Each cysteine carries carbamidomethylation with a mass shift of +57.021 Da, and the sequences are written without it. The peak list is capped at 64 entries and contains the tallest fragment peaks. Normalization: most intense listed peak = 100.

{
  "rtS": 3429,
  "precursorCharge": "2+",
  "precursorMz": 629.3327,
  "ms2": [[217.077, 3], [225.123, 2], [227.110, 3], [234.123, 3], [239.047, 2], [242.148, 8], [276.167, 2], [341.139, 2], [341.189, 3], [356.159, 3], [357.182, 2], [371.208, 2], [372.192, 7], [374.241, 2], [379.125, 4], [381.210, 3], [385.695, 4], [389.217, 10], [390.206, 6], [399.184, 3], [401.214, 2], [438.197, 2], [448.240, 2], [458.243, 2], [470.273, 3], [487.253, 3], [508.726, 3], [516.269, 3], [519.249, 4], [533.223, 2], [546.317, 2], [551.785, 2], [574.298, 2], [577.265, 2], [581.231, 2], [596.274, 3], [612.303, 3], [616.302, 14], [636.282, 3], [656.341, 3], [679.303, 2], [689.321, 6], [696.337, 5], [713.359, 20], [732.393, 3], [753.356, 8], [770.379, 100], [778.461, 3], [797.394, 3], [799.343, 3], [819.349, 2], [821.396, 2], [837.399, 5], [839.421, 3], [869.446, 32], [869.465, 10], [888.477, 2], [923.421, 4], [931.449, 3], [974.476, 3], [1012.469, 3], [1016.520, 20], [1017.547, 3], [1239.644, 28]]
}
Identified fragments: y2 at 276.167, y3 at 390.206, y4 at 519.249, y5 at 616.302, y6 at 713.359, y6(2+) at 357.182, y7 at 770.379, y7(2+) at 385.695, y8 at 869.446, y9 at 1016.520, b2 at 242.148, b3 at 389.217, y6-NH3 at 696.337, y7-NH3 at 753.356, b2-NH3 at 225.123, b3-H2O at 371.208, b3-NH3 at 372.192, b4-H2O at 470.273, internal-PPEN at 438.197
Leading candidate: QLFVGPPENTR
ID confidence: 99%
Calculated monoisotopic mass: 1256.6513 Da
Matched intensity: 62%
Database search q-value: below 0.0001
Observed mass: 1256.651 Da
Residues the ladder does not order: Q1-L2, T10-R11

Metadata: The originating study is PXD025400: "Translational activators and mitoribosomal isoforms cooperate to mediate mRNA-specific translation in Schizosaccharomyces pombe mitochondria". Material from Schizosaccharomyces pombe 927 was analysed. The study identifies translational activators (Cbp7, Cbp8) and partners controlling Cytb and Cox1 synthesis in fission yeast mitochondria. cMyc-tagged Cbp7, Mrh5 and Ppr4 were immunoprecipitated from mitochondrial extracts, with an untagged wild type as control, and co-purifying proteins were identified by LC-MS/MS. Sample details: material: mitochondria; extract: anti-cMyc immunoprecipitate. Digestion: trypsin. Which instrument? timsTOF Pro.